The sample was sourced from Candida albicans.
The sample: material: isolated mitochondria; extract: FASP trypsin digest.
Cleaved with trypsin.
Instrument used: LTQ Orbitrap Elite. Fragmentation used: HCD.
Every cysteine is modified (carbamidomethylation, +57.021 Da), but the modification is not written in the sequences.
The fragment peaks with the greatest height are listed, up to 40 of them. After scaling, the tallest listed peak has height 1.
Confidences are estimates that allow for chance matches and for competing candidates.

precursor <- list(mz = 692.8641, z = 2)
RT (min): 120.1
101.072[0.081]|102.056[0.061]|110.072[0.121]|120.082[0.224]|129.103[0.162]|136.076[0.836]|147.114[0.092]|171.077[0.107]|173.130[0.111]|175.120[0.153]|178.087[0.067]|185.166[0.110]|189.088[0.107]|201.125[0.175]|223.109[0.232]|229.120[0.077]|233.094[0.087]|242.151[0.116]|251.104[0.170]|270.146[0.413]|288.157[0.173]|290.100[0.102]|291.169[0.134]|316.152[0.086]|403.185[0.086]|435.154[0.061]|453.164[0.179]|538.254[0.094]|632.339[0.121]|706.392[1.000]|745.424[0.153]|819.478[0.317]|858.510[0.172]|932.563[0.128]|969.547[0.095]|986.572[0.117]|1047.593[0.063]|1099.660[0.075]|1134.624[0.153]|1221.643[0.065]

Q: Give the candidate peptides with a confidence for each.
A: {"YSSDIIPSFLSR": 0.99}

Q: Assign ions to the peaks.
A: 120.082 imm(F) | 136.076 imm(Y) | 173.130 internal LS-CO | 175.120 y1 | 201.125 internal LS | 223.109 a2 | 229.120 internal DI | 233.094 b2-H2O | 251.104 b2 | 290.100 internal SSD | 316.152 internal SDI | 403.185 internal SSDI | 435.154 b4-H2O | 453.164 b4 | 706.392 y6 | 819.478 y7 | 932.563 y8 | 1047.593 y9 | 1134.624 y10